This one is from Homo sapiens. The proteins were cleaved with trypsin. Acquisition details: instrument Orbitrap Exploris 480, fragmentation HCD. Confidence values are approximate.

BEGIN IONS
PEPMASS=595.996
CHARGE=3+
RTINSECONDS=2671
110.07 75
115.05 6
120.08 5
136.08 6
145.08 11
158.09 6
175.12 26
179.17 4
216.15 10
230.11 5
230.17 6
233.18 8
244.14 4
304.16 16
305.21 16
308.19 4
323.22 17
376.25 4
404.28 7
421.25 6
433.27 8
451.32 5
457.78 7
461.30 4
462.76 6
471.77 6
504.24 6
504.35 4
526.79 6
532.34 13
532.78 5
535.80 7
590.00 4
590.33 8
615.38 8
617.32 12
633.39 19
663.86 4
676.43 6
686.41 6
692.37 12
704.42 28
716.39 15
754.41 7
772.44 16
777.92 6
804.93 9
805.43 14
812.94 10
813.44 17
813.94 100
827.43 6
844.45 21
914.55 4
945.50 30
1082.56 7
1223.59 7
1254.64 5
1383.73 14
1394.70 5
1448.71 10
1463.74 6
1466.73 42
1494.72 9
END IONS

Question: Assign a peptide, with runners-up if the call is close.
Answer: (tmtpro)-AGVTAHTQVLAEER - 99%

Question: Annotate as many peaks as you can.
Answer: 110.07 immonium H | 158.09 y1-NH3 | 175.12 y1 | 230.11 internal TQ | 304.16 y2 | 305.21 tag ion | 376.25 b1 | 421.25 b6 2+ | 433.27 b2 | 462.76 b7-H2O 2+ | 471.77 b7 2+ | 504.24 y4 | 504.35 a3 | 526.79 b8-H2O 2+ | 532.34 b3 | 532.78 y9-H2O 2+ | 535.80 b8 2+ | 590.00 precursor-H2O 3+ | 615.38 b4-H2O | 617.32 y5 | 633.39 b4 | 676.43 a5 | 686.41 b5-H2O | 704.42 b5 | 716.39 y6 | 827.43 y7-NH3 | 844.45 y7 | 945.50 y8 | 1082.56 y9 | 1254.64 y11

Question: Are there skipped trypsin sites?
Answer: Missed cleavages: none.

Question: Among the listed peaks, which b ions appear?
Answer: b1, b2, b3, b4, b5, b6, b7 and b8.